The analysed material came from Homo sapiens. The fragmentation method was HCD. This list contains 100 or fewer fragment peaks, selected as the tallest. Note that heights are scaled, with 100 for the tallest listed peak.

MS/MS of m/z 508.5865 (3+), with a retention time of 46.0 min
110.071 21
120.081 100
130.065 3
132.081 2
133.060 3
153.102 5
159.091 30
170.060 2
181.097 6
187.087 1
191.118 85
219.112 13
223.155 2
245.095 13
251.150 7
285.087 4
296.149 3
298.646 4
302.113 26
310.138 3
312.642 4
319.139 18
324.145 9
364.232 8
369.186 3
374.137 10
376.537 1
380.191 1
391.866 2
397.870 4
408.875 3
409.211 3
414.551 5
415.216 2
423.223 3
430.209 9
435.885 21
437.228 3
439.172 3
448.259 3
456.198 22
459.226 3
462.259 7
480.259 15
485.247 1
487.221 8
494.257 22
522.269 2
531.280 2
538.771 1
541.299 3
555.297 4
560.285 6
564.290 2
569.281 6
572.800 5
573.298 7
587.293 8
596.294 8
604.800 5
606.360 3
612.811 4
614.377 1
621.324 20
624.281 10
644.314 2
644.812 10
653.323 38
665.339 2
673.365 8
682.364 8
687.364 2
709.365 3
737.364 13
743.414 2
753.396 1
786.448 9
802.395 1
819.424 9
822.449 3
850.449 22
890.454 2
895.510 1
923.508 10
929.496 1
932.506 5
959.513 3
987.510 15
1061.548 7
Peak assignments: y1 +N 133.06 | y2 +W 319.14 | y3 +H 456.20 | y4 +I 569.28 | y5 +L 682.36 | y6 +H 819.42 | y7 +L 932.51 | y8 +E 1061.55 | y8(2+) 531.28 | y9(2+) +M[+15.9949] 604.80 | y10(2+) +P 653.32 | y10(3+) 435.89 | b2 +AF 219.11 | y2-17 302.11 | y3-17 439.17 | y5-17 665.34 | y6-17 802.40 | y8-18(2+) 522.27 | y9-64(2+) 572.80 | y10-64(2+) 621.32 | y10-18(2+) 644.31 | y10-17(2+) 644.81 | a2 191.12 | internal LH-28 223.16 | internal PM[+15.9949] 245.10 | internal LH 251.15 | internal HW-28 296.15 | internal HW 324.15 | internal LHL 364.23 | internal PM[+15.9949]E 374.14 | internal ELH 380.19 | internal IHW 437.23 | internal PM[+15.9949]EL 487.22 | internal PM[+15.9949]ELH 624.28 | internal PM[+15.9949]ELHL 737.36 | immonium H 110.07 | immonium F 120.08 | immonium W 159.09
Ranked matches: {"AFPM[+15.9949]ELHLIHWN": "99%"}
Precursor mass error: -0.9 ppm | Intensity explained: 69% | From protein: Carbonic anhydrase-related protein (CA8, P35219) | Residues: 135-146 | Protein's organism: Homo sapiens | Precursor neutral mass: 1522.738 Da | Order taken from the database: A1-F2